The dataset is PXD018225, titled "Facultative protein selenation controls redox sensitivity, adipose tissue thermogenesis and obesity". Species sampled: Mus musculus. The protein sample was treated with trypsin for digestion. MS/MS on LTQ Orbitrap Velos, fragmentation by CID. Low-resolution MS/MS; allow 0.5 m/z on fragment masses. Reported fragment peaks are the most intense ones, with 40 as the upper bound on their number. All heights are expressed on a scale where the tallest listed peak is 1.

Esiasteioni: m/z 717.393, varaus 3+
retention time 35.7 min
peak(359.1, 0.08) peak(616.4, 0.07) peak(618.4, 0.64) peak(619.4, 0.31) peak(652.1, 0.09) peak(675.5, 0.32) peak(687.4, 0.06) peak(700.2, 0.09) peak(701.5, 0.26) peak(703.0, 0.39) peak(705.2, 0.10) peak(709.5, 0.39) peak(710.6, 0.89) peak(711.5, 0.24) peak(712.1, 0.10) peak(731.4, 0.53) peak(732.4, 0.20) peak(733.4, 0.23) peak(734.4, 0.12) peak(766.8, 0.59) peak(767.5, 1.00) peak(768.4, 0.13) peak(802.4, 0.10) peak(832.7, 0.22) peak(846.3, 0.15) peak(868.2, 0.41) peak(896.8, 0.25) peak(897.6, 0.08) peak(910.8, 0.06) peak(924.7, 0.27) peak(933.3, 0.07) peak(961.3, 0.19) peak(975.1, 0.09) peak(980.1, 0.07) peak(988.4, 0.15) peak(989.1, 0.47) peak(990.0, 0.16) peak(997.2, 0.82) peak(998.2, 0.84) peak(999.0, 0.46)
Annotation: 710.6 y10++, 618.4 y5, 766.8 b10++, 731.4 b5, 868.2 b12++, 709.5 b9++, 619.4 y5 isotope, 924.7 b13++, 896.8 y14++, 733.4 y6, 832.7 b11++, 732.4 b5 isotope, 846.3 y13++, 988.4 b14++, 734.4 y6 isotope, 652.1 b8++, 359.1 b1, 616.4 b4
Best match: (tmt)-ETGVDLTK(tmt)DN(deam)MALQR
Reliability: almost certain
Mods: a TMT 6/10/11-plex tag on the N-terminus, a TMT 6/10/11-plex tag on K8 and deamidation on N10
Chemical formula: C85[13C]8H158N22[15N]2O31S
Monoisotopic mass: 2149.1455 Da
Share of listed intensity explained: 48%
Bonds covered: 11 of 14
Taxon: Mus musculus
Neutral mass: 2149.157 Da
Order taken from the database: G3-V4, L6-K8